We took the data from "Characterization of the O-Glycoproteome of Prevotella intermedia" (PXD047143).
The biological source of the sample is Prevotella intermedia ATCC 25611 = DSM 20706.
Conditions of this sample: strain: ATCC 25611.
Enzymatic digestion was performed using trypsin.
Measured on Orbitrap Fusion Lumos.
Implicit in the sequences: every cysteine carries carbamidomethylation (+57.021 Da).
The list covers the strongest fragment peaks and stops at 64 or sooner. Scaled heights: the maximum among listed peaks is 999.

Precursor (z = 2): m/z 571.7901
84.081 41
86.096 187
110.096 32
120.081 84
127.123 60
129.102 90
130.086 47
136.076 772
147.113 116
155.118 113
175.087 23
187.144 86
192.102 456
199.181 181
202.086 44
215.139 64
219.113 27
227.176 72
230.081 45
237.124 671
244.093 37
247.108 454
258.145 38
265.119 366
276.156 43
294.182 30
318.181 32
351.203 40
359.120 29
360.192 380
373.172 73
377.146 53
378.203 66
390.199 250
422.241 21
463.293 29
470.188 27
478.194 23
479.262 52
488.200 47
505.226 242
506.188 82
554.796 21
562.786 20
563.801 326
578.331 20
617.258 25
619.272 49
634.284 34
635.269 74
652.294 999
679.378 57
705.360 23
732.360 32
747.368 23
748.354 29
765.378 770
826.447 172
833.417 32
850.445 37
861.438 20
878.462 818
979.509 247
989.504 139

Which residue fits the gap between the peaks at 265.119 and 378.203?
Delta = 113.084; match: leucine or isoleucine (L/I) (residue mass 113.084).

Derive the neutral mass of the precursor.
From (m/z − 1.00728) × 2 we get 1141.566 Da.

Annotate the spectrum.
  147.113 y(1)
  276.156 y(2)
  390.199 y(3)
  505.226 y(4)
  652.294 y(5)
  765.378 y(6)
  878.462 y(7)
  979.509 y(8)
  265.119 b(2)
  378.203 b(3)
  129.102 y(1)-H2O
  130.086 y(1)-NH3
  258.145 y(2)-H2O
  373.172 y(3)-NH3
  488.200 y(4)-NH3
  634.284 y(5)-H2O
  635.269 y(5)-NH3
  747.368 y(6)-H2O
  748.354 y(6)-NH3
  861.438 y(7)-NH3
  247.108 b(2)-H2O
  360.192 b(3)-H2O
  237.124 a(2)
  562.786 p-H2O^2+
  187.144 int TL-CO
  199.181 int LI-CO
  215.139 int TL
  227.176 int LI
  244.093 int NE
  359.120 int DNE
  377.146 int FDN
  506.188 int FDNE
  84.081 imm. K-NH3
  86.096 imm. L/I
  120.081 imm. F
  136.076 imm. Y

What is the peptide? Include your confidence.
YTLIFDNEK (prob. 99%)